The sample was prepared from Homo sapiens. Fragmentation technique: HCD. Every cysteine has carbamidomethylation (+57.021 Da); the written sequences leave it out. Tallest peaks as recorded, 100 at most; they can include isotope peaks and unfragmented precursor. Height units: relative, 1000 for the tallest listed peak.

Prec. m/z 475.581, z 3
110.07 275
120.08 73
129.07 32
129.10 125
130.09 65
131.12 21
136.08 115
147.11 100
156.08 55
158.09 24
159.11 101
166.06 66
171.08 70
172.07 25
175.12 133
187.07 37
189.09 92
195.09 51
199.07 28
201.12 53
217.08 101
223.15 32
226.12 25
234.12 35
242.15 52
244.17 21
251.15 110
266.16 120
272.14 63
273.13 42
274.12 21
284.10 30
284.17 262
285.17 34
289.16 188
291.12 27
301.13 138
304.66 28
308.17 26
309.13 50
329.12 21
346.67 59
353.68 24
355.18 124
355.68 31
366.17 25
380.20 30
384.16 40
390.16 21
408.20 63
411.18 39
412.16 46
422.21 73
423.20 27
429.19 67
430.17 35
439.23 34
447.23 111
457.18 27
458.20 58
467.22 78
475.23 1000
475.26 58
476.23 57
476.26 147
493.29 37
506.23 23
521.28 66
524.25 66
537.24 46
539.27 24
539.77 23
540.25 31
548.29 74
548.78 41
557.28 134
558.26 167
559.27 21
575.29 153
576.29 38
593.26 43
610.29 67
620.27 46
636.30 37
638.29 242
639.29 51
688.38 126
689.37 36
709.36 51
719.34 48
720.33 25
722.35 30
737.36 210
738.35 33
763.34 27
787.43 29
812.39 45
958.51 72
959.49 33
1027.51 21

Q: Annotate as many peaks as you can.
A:
147.11: y1
284.17: y2
447.23: y3
575.29: y4
688.38: y5
958.51: y8
548.29: y9²⁺
217.08: b2
467.22: b4
524.25: b5
638.29: b6
737.36: b7
129.10: y1-H2O
130.09: y1-NH3
266.16: y2-H2O
557.28: y4-H2O
558.26: y4-NH3
199.07: b2-H2O
506.23: b5-H2O
620.27: b6-H2O
720.33: b7-NH3
189.09: a2
439.23: a4
610.29: a6
709.36: a7
172.07: int GN
195.09: int HG
223.15: int IH-CO
242.15: int LQ
251.15: int IH
273.13: int YH-CO
301.13: int YH
308.17: int IHG
309.13: int HGN
366.17: int DIH
408.20: int HGNV
422.21: int IHGN
423.20: int DIHG
429.19: int QYH
110.07: imm H
136.08: imm Y
285.17: y2+i
548.78: y9²⁺+i
559.27: y4-NH3+i
576.29: y4+i
639.29: b6+i

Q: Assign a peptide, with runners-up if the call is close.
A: {"TDIHGNVLQYHK": 0.99}

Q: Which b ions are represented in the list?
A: b2, b4, b5, b6 and b7.